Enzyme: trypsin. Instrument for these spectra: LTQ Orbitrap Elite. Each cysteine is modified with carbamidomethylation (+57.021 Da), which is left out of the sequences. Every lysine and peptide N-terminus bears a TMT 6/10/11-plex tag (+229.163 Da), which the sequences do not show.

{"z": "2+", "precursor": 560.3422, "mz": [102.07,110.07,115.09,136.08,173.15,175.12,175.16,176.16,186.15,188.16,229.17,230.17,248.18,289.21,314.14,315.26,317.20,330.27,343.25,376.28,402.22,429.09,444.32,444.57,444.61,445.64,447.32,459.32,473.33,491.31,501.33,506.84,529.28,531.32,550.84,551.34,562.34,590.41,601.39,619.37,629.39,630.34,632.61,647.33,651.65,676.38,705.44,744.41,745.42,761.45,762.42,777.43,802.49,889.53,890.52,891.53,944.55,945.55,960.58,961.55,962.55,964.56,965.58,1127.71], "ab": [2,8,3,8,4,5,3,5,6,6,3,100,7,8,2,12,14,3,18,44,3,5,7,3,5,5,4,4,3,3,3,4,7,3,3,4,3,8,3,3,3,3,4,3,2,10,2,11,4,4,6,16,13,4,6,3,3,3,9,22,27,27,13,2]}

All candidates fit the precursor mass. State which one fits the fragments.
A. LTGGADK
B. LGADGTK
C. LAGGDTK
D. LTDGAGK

Final answer: A, LTGGADK. Matched ions (b and y): 10 for A, 4 for B, 4 for C and 5 for D.

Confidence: near certain, 99%
Peak annotations:
y1+	376.28
y2+	491.31
y3+	562.34
y4+	619.37
y5+	676.38
y6+	777.43
b1+	343.25
b3+	501.33
b5+	629.39
b6+	744.41
a1+	315.26
a3+	473.33
precursor-H2O++	551.34
whole tag	230.17